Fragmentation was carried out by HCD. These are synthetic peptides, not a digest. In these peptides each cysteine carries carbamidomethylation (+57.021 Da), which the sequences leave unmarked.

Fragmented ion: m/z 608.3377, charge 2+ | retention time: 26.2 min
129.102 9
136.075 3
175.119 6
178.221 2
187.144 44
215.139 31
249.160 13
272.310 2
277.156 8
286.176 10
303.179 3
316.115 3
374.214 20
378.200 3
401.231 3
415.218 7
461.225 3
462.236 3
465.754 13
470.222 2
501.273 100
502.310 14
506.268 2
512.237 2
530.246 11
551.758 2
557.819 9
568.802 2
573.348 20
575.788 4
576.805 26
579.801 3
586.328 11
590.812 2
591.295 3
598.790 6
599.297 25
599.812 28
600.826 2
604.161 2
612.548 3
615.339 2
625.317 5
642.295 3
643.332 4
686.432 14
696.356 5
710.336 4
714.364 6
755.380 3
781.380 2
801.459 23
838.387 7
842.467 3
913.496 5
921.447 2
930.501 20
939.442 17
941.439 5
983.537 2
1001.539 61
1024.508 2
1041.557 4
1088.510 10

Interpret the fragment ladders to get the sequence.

A precursor at m/z 608.3377 with charge 2+ means a neutral mass of 1214.661 Da.

The y ions, taken from the C-terminus, build up from water plus a proton (19.018):
y1 175.119: +156.101 = R
y2 303.179: +128.060 = Q
y3 374.214: +71.035 = A
y4 502.310: +128.096 = K
y5 573.348: +71.038 = A
y6 686.432: +113.084 = L/I
y7 801.459: +115.027 = D
y8 930.501: +129.042 = E
y9 1001.539: +71.038 = A
From the last y ion to the whole peptide (MH+): 214.13 = possibly L/I + T (order not shown)

b series, read from the N-terminus, starting from a proton (1.007):
b2 215.139: +214.132 = possibly L/I + T (order not shown)
b3 286.176: +71.037 = A
b4 415.218: +129.042 = E
b5 530.246: +115.028 = D
b6 643.332: +113.086 = L/I
b7 714.364: +71.032 = A
b8 842.467: +128.103 = K
b9 913.496: +71.029 = A
b10 1041.557: +128.061 = Q
MH+ - H2O - last b ion: 156.10 = R

Together the steps give [gap 214.132]AEDLAKAQR, with each open stretch written as its mass. Mass does not tell L from I, so L stands for either.

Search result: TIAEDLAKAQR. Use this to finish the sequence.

The gap of 214.132 is TI, calculated 214.132.
Its calculated mass is 1214.662 Da, and the precursor gives 1214.661.

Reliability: 99%
Peaks accounted for: 501.273 -> y9^2, 1001.539 -> y9, 187.144 -> a2, 215.139 -> b2, 801.459 -> y7, 573.348 -> y5, 374.214 -> y3, 930.501 -> y8, 686.432 -> y6, 502.310 -> y4, 465.754 -> y8^2, 530.246 -> b5, 286.176 -> b3, 557.819 -> y10^2, 415.218 -> b4, 175.119 -> y1, 714.364 -> b7, 625.317 -> b6-H2O, 696.356 -> b7-H2O, 913.496 -> b9, 643.332 -> b6, 1041.557 -> b10, 303.179 -> y2, 401.231 -> y7^2, 842.467 -> b8, 316.115 -> int. AED, 512.237 -> b5-H2O, 615.339 -> a6